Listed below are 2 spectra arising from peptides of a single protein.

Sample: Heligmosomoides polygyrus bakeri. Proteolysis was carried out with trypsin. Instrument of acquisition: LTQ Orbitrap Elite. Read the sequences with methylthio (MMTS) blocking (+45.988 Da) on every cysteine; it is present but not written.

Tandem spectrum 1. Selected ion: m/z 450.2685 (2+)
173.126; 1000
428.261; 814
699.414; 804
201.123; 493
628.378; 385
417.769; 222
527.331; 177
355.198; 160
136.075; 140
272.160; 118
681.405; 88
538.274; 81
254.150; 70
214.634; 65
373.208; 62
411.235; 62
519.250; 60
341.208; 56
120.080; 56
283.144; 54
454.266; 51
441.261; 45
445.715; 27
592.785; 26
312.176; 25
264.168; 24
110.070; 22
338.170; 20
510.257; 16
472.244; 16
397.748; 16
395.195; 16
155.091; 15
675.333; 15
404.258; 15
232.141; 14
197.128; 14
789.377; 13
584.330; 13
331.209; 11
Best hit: SLATVPVGR
ID confidence: high
Runners-up: n/a
Fragment annotation: 173.126 -> a(2); 197.128 -> VP internal; 201.123 -> b(2); 214.634 -> y(4) 2+; 232.141 -> y(2); 254.150 -> b(3)-H2O; 264.168 -> y(5) 2+; 272.160 -> b(3); 331.209 -> y(3); 341.208 -> y(7)-H2O 2+; 355.198 -> b(4)-H2O; 373.208 -> b(4); 397.748 -> y(8)-H2O 2+; 411.235 -> y(4)-NH3; 428.261 -> y(4); 441.261 -> parent-H2O 2+; 454.266 -> b(5)-H2O; 527.331 -> y(5); 628.378 -> y(6); 681.405 -> y(7)-H2O; 699.414 -> y(7)

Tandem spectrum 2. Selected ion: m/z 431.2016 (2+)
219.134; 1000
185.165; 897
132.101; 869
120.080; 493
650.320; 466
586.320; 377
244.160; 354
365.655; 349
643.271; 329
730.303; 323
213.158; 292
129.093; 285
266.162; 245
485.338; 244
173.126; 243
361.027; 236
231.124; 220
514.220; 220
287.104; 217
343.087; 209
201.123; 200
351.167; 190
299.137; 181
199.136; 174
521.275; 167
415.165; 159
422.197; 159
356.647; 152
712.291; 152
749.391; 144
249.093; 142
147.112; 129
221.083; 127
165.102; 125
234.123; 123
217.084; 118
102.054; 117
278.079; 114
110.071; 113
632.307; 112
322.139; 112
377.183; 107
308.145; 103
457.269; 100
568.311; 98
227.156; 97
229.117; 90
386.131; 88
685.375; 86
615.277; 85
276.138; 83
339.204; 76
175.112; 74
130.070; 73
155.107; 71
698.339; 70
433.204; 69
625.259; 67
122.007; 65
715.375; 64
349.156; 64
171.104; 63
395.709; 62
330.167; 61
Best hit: KHCVESL
ID confidence: fairly high
Runners-up: n/a
Fragment annotation: 102.054 -> imm. E; 110.071 -> imm. H; 132.101 -> y(1); 201.123 -> y(2)-H2O; 219.134 -> y(2); 266.162 -> b(2); 322.139 -> b(5) 2+; 330.167 -> y(3)-H2O; 356.647 -> b(6)-H2O 2+; 365.655 -> b(6) 2+; 386.131 -> HCV internal; 422.197 -> parent-H2O 2+; 615.277 -> a(5); 625.259 -> b(5)-H2O; 643.271 -> b(5); 712.291 -> b(6)-H2O; 730.303 -> b(6)

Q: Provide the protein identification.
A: GLOBIN domain-containing protein (HPBE_LOCUS208, A0A183F277).

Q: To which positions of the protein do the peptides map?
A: KHCVESL (6-12), SLATVPVGR (11-19).

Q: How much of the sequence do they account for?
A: The peptides include 14 of the 153 residues of the protein (9%).